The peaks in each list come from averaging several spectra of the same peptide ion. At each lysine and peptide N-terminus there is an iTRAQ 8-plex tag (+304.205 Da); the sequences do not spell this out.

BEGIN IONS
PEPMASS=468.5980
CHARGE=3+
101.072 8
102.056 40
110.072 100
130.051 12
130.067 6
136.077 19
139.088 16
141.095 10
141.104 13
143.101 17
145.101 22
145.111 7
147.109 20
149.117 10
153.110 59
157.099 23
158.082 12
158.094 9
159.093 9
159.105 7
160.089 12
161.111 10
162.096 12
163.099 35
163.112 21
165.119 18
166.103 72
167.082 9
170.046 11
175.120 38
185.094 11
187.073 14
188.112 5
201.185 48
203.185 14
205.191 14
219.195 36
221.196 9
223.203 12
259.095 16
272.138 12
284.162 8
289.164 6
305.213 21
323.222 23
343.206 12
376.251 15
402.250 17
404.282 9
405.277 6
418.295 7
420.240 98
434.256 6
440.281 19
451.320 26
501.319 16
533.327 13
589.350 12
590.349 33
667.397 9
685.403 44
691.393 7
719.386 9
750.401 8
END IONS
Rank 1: DIGEPSVLNR
Est. probability: 0.99
PTMs: only the fixed ones | Calculated mass: 1402.7723 Da | Explained intensity: 31% | Protein's organism: Escherichia coli | Residues whose order the peaks leave open: P5-S6
Fragment assignments: 102.056 -> immonium E, 158.094 -> y1-NH3, 175.120 -> y1, 272.138 -> y2-NH3, 284.162 -> int(PSV), 289.164 -> y2, 305.213 -> whole tag, 343.206 -> y6++, 402.250 -> y3, 420.240 -> b1, 501.319 -> y4, 533.327 -> b2, 590.349 -> b3, 667.397 -> y6-H2O, 685.403 -> y6, 691.393 -> a4, 719.386 -> b4

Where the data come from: organism=Escherichia coli. Fragmentation method: HCD.